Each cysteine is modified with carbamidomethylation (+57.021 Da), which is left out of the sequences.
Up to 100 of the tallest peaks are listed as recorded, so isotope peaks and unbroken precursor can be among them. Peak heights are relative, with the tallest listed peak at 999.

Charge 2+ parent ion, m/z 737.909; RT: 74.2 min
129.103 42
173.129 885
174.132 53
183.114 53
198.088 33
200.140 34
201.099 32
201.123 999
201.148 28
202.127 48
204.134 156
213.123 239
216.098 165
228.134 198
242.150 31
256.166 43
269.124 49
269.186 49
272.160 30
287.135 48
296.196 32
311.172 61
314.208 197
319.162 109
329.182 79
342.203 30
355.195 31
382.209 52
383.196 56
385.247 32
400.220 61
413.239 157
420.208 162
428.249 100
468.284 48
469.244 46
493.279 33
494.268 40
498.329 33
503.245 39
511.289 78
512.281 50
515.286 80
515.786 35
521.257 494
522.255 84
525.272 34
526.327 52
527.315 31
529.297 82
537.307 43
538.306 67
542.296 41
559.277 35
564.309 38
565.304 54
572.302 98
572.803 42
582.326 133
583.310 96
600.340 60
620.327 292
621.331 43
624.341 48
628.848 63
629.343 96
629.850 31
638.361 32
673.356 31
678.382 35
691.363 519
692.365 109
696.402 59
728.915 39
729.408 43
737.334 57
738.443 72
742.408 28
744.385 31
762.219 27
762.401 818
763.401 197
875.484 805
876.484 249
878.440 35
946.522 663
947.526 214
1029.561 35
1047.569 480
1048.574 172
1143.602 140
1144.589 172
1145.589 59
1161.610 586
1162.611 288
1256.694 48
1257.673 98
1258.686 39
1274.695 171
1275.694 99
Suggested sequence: SLLNTALAAVTTDGK
Confidence: 0.99
Modified residues: none | Source protein: SspA (sspA, C5H8J4) | Location: 3-17
Marked peaks: 129.103 = y1-H2O, 173.129 = a2, 174.132 = a2 13C, 183.114 = b2-H2O, 198.088 = int NT-H2O, 200.140 = int LN-CO, 201.123 = b2, 202.127 = b2 13C, 204.134 = y2, 216.098 = int NT, 228.134 = int LN, 242.150 = int AAV, 256.166 = int ALA, 269.124 = int NTA-H2O, 272.160 = int AVT, 287.135 = int NTA, 296.196 = b3-H2O, 311.172 = int LNT-H2O, 314.208 = b3, 319.162 = y3, 329.182 = int LNT, 400.220 = int LNTA, 420.208 = y4, 428.249 = b4, 503.245 = y5-H2O, 511.289 = b5-H2O, 515.286 = y11-H2O(2+), 515.786 = y11-H2O(2+) 13C, 521.257 = y5, 522.255 = y5 13C, 529.297 = b5, 572.302 = y12-H2O(2+), 572.803 = y12-H2O(2+) 13C, 582.326 = b6-H2O, 583.310 = b6-NH3, 600.340 = b6, 620.327 = y6, 621.331 = y6 13C, 628.848 = y13-H2O(2+), 629.343 = y13-NH3(2+), 629.850 = y13-NH3(2+) 13C, 673.356 = y7-H2O, 691.363 = y7, 692.365 = y7 13C, 744.385 = y8-H2O, 762.401 = y8, 763.401 = y8 13C, 875.484 = y9, 876.484 = y9 13C, 946.522 = y10, 947.526 = y10 13C, 1029.561 = y11-H2O, 1047.569 = y11, 1048.574 = y11 13C, 1143.602 = y12-H2O, 1144.589 = y12-NH3, 1145.589 = y12-NH3 13C, 1161.610 = y12, 1162.611 = y12 13C, 1256.694 = y13-H2O, 1257.673 = y13-NH3, 1258.686 = y13-NH3 13C, 1274.695 = y13, 1275.694 = y13 13C

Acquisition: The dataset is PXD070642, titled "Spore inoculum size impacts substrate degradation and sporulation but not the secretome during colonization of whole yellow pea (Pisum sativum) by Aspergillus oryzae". The study's record names Lathyrus oleraceus and Aspergillus oryzae RIB40. Sample conditions: material: aqueous extract of colonized pea; time: 7 days; medium: whole yellow pea (solid-state fermentation). Protease for the digest: trypsin. Spectra from Orbitrap Exploris 480.